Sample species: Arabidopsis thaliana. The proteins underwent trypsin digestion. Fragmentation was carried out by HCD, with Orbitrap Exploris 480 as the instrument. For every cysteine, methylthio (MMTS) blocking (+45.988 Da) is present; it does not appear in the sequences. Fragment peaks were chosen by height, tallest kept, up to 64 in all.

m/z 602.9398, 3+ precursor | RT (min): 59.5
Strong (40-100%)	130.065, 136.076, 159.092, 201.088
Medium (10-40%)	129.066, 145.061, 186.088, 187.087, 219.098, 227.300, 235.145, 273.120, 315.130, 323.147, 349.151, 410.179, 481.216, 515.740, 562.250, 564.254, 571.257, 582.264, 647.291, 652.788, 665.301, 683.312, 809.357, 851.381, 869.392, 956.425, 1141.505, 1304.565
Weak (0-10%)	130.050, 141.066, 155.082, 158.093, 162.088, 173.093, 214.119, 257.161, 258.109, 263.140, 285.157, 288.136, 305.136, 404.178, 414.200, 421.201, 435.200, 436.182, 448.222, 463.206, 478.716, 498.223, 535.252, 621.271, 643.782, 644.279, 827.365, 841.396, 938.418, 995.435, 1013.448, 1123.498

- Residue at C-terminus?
  It is alanine (A).

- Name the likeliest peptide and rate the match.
  1. NAHSATTWSGQYVGGAEA (prob. 0.99)

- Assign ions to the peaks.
  201.088 y2-H2O; 159.092 immonium W; 136.076 immonium Y; 1141.505 b11; 665.301 b7-H2O; 186.088 b2; 683.312 b7; 652.788 b12^2; 273.120 internal SGQ; 869.392 b8; 582.264 b6; 315.130 internal GGAE; 571.257 b11^2; 323.147 b3; 481.216 b5; 219.098 y2; 956.425 b9; 349.151 internal GQY; 145.061 internal SG; 235.145 internal YV-CO; 410.179 b4; 1304.565 b12; 564.254 b6-H2O; 129.066 internal GA; 562.250 b11-H2O^2; 478.716 b9^2; 463.206 b5-H2O; 435.200 b8^2; 155.082 internal AT-H2O; 938.418 y10; 214.119 internal VGG; 644.279 b12-NH3^2; 1013.448 b10; 498.223 b10-H2O^2; 285.157 internal VGGA; 643.782 b12-H2O^2; 263.140 internal YV; 995.435 b10-H2O; 841.396 a8; 173.093 internal AT; 305.136 b3-H2O; 404.178 y5; 158.093 a2; 436.182 internal SGQY; 448.222 internal GQYV; 1123.498 b11-H2O; 258.109 internal GAE; 288.136 internal TW